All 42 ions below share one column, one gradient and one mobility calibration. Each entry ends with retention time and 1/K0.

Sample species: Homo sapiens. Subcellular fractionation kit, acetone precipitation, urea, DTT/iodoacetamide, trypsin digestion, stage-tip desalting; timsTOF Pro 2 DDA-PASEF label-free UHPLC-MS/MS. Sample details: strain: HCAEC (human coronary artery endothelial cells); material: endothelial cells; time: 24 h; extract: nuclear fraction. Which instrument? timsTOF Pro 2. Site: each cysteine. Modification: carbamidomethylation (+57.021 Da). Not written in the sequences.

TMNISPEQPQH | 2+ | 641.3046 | 14.2 min | 0.927
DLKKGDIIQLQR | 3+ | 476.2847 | 17.7 min | 0.794
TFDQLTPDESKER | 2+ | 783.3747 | 14.8 min | 1.024
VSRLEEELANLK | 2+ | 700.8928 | 45.2 min | 1.029
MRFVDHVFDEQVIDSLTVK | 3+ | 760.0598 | 42.8 min | 0.906
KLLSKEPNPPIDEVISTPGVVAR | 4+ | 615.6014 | 32.6 min | 0.959
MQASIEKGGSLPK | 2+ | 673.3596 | 12.1 min | 1.026
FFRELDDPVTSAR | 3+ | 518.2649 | 25.2 min | 0.783
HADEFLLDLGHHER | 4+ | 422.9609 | 22.1 min | 0.736
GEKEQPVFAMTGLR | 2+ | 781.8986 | 26.4 min | 1.018
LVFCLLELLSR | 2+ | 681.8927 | 53.1 min | 0.964
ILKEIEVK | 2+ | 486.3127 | 13.7 min | 0.845
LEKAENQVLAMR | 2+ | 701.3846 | 15.5 min | 1.007
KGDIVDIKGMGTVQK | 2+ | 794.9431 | 17.5 min | 1.036
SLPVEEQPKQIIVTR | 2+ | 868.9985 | 24.0 min | 1.114
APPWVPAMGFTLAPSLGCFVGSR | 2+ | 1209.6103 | 52.6 min | 1.281
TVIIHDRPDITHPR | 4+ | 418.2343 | 12.6 min | 0.736
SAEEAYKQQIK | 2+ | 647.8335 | 8.5 min | 0.961
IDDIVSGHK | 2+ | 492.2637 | 9.7 min | 0.861
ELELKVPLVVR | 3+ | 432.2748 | 37.7 min | 0.791
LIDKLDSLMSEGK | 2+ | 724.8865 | 30.1 min | 1.031
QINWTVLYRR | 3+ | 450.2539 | 29.1 min | 0.755
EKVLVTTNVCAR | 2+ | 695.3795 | 25.5 min | 0.969
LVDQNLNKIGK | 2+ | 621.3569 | 13.0 min | 0.964
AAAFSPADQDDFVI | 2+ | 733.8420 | 45.6 min | 0.980
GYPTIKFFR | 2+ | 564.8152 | 28.2 min | 0.910
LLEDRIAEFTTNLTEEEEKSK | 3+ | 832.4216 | 38.5 min | 1.046
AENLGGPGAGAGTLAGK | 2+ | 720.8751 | 22.8 min | 0.971
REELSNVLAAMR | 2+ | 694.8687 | 28.5 min | 0.964
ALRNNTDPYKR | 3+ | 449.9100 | 7.3 min | 0.766
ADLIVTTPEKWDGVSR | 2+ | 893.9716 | 30.7 min | 1.128
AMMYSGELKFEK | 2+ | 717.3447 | 23.6 min | 1.022
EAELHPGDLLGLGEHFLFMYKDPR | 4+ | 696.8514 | 50.8 min | 0.937
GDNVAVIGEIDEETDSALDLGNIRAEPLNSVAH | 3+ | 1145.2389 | 48.8 min | 1.110
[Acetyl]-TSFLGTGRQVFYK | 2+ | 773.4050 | 30.1 min | 1.039
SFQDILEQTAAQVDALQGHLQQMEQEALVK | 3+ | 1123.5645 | 53.8 min | 1.121
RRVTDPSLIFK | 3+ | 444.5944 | 18.0 min | 0.745
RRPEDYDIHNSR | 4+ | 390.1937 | 7.4 min | 0.733
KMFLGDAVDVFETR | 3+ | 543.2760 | 40.1 min | 0.807
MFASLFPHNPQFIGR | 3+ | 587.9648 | 40.0 min | 0.774
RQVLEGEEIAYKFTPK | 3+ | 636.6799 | 25.6 min | 0.921
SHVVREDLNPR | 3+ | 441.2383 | 8.1 min | 0.774